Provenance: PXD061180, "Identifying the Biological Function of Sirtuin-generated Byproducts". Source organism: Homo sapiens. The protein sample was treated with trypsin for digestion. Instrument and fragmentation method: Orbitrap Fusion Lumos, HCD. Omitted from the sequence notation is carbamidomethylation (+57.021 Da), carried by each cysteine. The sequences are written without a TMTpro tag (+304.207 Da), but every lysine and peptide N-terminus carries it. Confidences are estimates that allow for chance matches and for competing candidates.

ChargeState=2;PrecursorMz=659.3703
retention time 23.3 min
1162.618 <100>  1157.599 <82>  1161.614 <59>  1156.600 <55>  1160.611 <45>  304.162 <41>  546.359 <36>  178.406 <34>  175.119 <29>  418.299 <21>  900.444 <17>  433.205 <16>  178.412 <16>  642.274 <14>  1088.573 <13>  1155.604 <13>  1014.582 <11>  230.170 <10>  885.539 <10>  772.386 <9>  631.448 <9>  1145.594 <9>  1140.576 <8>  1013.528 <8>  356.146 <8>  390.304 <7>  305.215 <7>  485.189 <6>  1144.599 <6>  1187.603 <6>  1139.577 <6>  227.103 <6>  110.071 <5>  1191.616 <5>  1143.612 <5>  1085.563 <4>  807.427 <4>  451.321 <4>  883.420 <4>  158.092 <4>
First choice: LQIPEEER (confidence 0.98)
Modified residues: only the fixed ones; Elemental formula: C51[13C]7H97N13[15N]2O19; Calculated mass: 1316.7261 Da; Intensity explained: 33%; Taxon: Homo sapiens; Observed mass: 1316.726 Da
Ions assigned: y(1)-NH3 = 158.09; y(1) = 175.12; y(2) = 304.16; tag ion = 305.22; internal PEE = 356.15; a(1) = 390.30; b(1) = 418.30; y(3) = 433.21; internal PEEE = 485.19; b(2) = 546.36; a(3) = 631.45; y(5)-NH3 = 642.27; y(6) = 772.39; y(7)-NH3 = 883.42; b(5) = 885.54; y(7) = 900.44; b(6) = 1014.58